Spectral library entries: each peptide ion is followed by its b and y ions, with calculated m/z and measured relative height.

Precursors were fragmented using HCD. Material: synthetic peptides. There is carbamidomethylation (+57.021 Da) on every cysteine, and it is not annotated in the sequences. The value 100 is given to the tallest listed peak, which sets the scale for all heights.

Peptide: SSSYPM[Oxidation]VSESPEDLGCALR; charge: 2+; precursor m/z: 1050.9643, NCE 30
175.0713 = 7 = b2+
175.1190 = 17 = y1+
262.1034 = 9 = b3+
288.2030 = 6 = y2+
359.2401 = 9 = y3+
425.1667 = 4 = b4+
519.2708 = 5 = y4+
522.2195 = 2 = b5+
559.2690 = 1 = y10++
576.2922 = 32 = y5+
669.2549 = 5 = b6+
689.3763 = 61 = y6+
768.3232 = 5 = b7+
804.4033 = 18 = y7+
838.8846 = 99 = y15++
855.3553 = 2 = b8+
920.4162 = 7 = y16++
933.4459 = 5 = y8+
1030.4987 = 100 = y9+
1117.5306 = 76 = y10+
1246.5732 = 31 = y11+
1333.6052 = 93 = y12+
1432.6737 = 34 = y13+
1579.7091 = 4 = y14+
1676.7618 = 13 = y15+

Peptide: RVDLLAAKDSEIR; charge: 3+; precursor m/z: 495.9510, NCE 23
288.2030 = 100 = y2+
374.2034 = 29 = y6++
409.7220 = 29 = y7++
445.2405 = 29 = y8++
491.7876 = 14 = b9++
597.3719 = 14 = b5+
599.8250 = 29 = b11++
619.3046 = 29 = y5+
668.4090 = 14 = b6+
739.4461 = 29 = b7+

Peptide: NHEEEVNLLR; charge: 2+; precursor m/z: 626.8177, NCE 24
175.1190 = 10 = y1+
252.1091 = 99 = b2+
288.2030 = 4 = y2+
381.1517 = 28 = b3+
401.2871 = 3 = y3+
510.1943 = 10 = b4+
515.3300 = 11 = y4+
569.7962 = 65 = y9++
614.3984 = 14 = y5+
639.2369 = 9 = b5+
738.3053 = 6 = b6+
743.4410 = 15 = y6+
852.3483 = 3 = b7+
872.4836 = 47 = y7+
965.4323 = 5 = b8+
1001.5262 = 100 = y8+
1078.5164 = 4 = b9+

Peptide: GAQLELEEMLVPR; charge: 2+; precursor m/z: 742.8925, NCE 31
129.0659 = 18 = b2+
175.1190 = 12 = y1+
257.1244 = 61 = b3+
272.1717 = 100 = y2+
370.2085 = 27 = b4+
371.2401 = 43 = y3+
484.3242 = 14 = y4+
499.2511 = 18 = b5+
612.3351 = 11 = b6+
615.3647 = 24 = y5+
741.3777 = 6 = b7+
744.4073 = 47 = y6+
870.4203 = 10 = b8+
873.4499 = 75 = y7+
986.5339 = 96 = y8+
1001.4608 = 17 = b9+
1114.5449 = 13 = b10+
1115.5765 = 94 = y9+
1228.6606 = 54 = y10+

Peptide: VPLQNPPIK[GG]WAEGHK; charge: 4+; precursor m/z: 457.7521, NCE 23
147.1128 = 3 = y1+
171.1002 = 1 = y3++
197.1284 = 5 = b2+
271.1401 = 3 = y5++
310.2125 = 5 = b3+
341.1932 = 5 = y3+
364.1797 = 3 = y6++
393.8805 = 2 = y9+++
426.2314 = 63 = y10+++
438.2711 = 16 = b4+
464.2457 = 1 = y11+++
470.2358 = 11 = y4+
485.2487 = 7 = y7++
506.9319 = 2 = y12+++
541.2729 = 9 = y5+
541.7907 = 12 = y8++
544.6266 = 6 = y13+++
551.3244 = 1 = b9++
552.3140 = 51 = b5+
576.9775 = 100 = y14+++
590.3171 = 78 = y9++
638.8435 = 64 = y10++
649.3668 = 3 = b6+
695.8649 = 12 = y11++
727.3522 = 7 = y6+
759.8942 = 6 = y12++
816.4363 = 2 = y13++
969.4901 = 2 = y7+

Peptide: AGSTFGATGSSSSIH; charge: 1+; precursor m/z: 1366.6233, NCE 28
156.0768 = 34 = y1+
269.1608 = 11 = y2+
356.1928 = 14 = y3+
443.2249 = 26 = y4+
464.2140 = 5 = b5+
521.2354 = 11 = b6+
530.2569 = 50 = y5+
592.2725 = 13 = b7+
617.2889 = 42 = y6+
674.3104 = 97 = y7+
693.3203 = 14 = b8+
750.3417 = 11 = b9+
775.3581 = 100 = y8+
837.3737 = 14 = b10+
846.3952 = 33 = y9+
903.4166 = 85 = y10+
924.4058 = 9 = b11+
1011.4378 = 15 = b12+
1050.4851 = 42 = y11+
1098.4698 = 20 = b13+
1151.5327 = 21 = y12+
1211.5538 = 36 = b14+
1238.5648 = 28 = y13+

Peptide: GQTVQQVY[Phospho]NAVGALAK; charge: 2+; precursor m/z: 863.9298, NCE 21
147.1128 = 9 = y1+
186.0873 = 7 = b2+
218.1499 = 35 = y2+
287.1350 = 25 = b3+
331.2340 = 46 = y3+
386.2034 = 44 = b4+
402.2711 = 13 = y4+
459.2926 = 69 = y5+
514.2620 = 34 = b5+
558.3610 = 19 = y6+
607.3025 = 3 = y11++
629.3981 = 12 = y7+
642.3206 = 25 = b6+
671.3318 = 100 = y12++
720.8660 = 51 = y13++
741.3890 = 40 = b7+
743.4410 = 18 = y8+
771.3898 = 91 = y14++
984.4186 = 9 = b8+
986.4707 = 91 = y9+
1085.5391 = 46 = y10+
1169.4987 = 10 = b10+
1213.5977 = 46 = y11+
1268.5671 = 31 = b11+
1341.6562 = 46 = y12+
1396.6256 = 21 = b13+
1440.7246 = 10 = y13+
1509.7097 = 15 = b14+
1541.7723 = 3 = y14+
1580.7468 = 3 = b15+

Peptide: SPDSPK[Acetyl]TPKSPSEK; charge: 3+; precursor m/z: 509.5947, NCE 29
147.1128 = 12 = y1+
185.0921 = 27 = b2+
300.1190 = 20 = b3+
386.7136 = 2 = y7++
387.1510 = 9 = b4+
437.2375 = 2 = y8++
460.2402 = 9 = y4+
522.2902 = 5 = y9++
547.2722 = 9 = y5+
570.8166 = 96 = y10++
614.3326 = 66 = y11++
626.3144 = 2 = b12++
671.8461 = 100 = y12++
720.3724 = 16 = y13++
772.4199 = 23 = y7+
873.4677 = 12 = y8+

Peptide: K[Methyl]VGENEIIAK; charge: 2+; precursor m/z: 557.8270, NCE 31
147.1128 = 36 = y1+
218.1499 = 69 = y2+
242.1863 = 4 = b2+
331.2340 = 20 = y3+
336.1716 = 10 = b6++
392.7136 = 9 = b7++
428.2504 = 6 = b4+
444.3181 = 8 = y4+
449.2556 = 3 = b8++
542.2933 = 23 = b5+
573.3607 = 2 = y5+
671.3359 = 69 = b6+
687.4036 = 4 = y6+
784.4199 = 100 = b7+
873.4677 = 22 = y8+
897.5040 = 71 = b8+
968.5411 = 36 = b9+
972.5360 = 14 = y9+

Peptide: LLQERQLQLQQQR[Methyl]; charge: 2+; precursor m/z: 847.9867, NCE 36
189.1346 = 100 = y1+
227.1754 = 19 = b2+
355.2340 = 15 = b3+
445.2518 = 13 = y3+
505.2931 = 15 = b8++
573.3104 = 37 = y4+
606.3520 = 90 = y9++
640.3777 = 35 = b5+
686.3944 = 17 = y5+
814.4530 = 33 = y6+
881.5203 = 36 = b7+
927.5370 = 56 = y7+
1009.5789 = 67 = b8+
1055.5956 = 61 = y8+
1122.6630 = 52 = b9+
1250.7216 = 56 = b10+
1378.7802 = 18 = b11+
1506.8387 = 33 = b12+

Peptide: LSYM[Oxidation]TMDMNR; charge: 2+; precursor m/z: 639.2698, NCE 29
175.1190 = 11 = y1+
201.1234 = 17 = b2+
289.1619 = 5 = y2+
364.1867 = 7 = b3+
420.2024 = 22 = y3+
457.6801 = 13 = y7++
511.2221 = 5 = b4+
535.2293 = 26 = y4+
539.2117 = 25 = y8++
582.7277 = 3 = y9++
666.2698 = 37 = y5+
767.3174 = 100 = y6+
914.3528 = 45 = y7+
1077.4163 = 21 = y8+
1164.4482 = 21 = y9+